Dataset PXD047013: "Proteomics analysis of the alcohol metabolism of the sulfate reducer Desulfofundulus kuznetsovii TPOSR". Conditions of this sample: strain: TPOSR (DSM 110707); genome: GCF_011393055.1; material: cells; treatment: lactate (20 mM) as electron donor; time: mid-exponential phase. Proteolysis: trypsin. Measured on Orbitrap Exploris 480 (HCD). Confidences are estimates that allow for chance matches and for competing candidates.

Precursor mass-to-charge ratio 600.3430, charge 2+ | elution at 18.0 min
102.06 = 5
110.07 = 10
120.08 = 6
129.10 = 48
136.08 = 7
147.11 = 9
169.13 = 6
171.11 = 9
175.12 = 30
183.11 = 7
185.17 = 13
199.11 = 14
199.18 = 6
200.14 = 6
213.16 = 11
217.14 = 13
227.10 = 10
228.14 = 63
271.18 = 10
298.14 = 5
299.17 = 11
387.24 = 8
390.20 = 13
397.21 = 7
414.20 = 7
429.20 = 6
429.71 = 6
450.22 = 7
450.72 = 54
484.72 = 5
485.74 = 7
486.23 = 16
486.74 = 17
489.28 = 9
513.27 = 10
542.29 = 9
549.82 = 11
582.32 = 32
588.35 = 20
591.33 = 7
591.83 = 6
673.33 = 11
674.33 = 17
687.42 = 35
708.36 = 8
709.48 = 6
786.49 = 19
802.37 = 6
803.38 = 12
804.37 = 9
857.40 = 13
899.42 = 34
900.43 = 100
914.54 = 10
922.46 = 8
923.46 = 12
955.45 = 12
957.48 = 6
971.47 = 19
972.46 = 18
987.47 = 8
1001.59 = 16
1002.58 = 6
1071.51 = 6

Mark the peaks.
175.12 is y1 +R, 489.28 is y4 +ISN, 588.35 is y5 +V, 687.42 is y6 +V, 786.49 is y7 +V, 914.54 is y8 +Q, 549.82 is y10²⁺ +PS, 199.11 is b2 +TP, 414.20 is b4 +SQ, 513.27 is b5 +V, 171.11 is a2, 591.33 is p-H2O²⁺, 591.83 is p-NH3²⁺

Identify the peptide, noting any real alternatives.
TPSQVVVISNR [firm]
Probable second peptide in the scan: AGVAPEMMVHR (2+, m/z 599.30): 228.14 is b3, 299.17 is b4, 542.29 is y4, 673.33 is y5, 899.42 is y7